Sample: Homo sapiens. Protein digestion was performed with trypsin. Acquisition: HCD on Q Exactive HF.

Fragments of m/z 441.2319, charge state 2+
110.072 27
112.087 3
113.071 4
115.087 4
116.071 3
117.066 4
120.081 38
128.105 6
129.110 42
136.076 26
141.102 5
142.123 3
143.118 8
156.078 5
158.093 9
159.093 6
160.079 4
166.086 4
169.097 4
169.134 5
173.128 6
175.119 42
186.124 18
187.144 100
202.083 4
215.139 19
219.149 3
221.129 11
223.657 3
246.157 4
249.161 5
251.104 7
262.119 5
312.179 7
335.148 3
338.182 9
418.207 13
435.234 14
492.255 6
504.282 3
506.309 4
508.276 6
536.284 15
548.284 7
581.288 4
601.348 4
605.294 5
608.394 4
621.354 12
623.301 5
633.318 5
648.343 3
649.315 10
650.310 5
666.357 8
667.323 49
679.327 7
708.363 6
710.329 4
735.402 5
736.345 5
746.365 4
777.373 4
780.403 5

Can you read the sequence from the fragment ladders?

Taking the precursor at m/z 441.2319 with its charge of 2+, we get a neutral mass of 880.449 Da.

y series, read from the C-terminus, beginning at water plus a proton (19.018):
y1 175.119: +156.101 = R
y2 338.182: +163.063 = Y
y3 435.234: +97.052 = P
y4 536.284: +101.050 = T
y5 667.323: +131.039 = M
y6 780.403: +113.080 = L/I
Delta mass, final y ion to intact peptide (MH+): 101.05 = T

This spectrum was matched to TLMTPYR, which has a computed mass of 880.448 Da. These steps cannot tell L from I.

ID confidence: firm, 99%
Peak assignments:
m/z 187.14: a2
m/z 667.32: y5
m/z 175.12: y1
m/z 136.08: imm(Y)
m/z 215.14: b2
m/z 536.28: y4
m/z 435.23: y3
m/z 418.21: y3-NH3
m/z 649.32: y5-H2O
m/z 158.09: y1-NH3
m/z 338.18: y2
m/z 780.40: y6
m/z 112.09: imm(R-NH3)